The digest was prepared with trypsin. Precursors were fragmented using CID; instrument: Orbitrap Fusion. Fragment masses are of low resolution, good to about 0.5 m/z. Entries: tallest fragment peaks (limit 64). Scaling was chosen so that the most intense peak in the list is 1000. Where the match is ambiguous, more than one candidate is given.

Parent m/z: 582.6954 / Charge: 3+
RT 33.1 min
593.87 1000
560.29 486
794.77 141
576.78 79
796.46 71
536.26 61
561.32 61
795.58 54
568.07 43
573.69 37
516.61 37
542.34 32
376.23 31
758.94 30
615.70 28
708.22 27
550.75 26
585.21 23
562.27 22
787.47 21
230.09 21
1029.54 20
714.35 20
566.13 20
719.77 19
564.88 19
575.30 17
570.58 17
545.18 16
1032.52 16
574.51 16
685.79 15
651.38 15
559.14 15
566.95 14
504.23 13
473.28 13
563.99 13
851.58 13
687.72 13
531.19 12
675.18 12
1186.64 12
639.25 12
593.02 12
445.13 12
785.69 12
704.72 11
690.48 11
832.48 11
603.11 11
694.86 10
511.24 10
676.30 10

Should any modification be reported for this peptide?
Yes, it has a TMT 6/10/11-plex tag on the N-terminus, a TMT 6/10/11-plex tag on K6 and a TMT 6/10/11-plex tag on K10.

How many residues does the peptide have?
The peptide is 10 residues long.

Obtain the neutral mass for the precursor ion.
In daltons, 1745.064, from (m/z − 1.00728) × 3.

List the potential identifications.
1) (+229.16)-TNAVVK(+229.16)DPSK(+229.16): 99%

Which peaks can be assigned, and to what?
376.23 (y1), 536.26 (b6^2), 542.34 (y3-H2O), 560.29 (y3), 561.32 (y3 iso1), 576.78 (parent-H2O^3), 593.87 (b7^2), 714.35 (b5)

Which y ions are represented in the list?
y1 and y3.

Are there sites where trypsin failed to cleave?
Total missed: 1 (after K6).

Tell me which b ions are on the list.
b5, b6 and b7.

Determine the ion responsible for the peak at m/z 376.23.
m/z 376.23: y1, the last residue (K), charge 1+.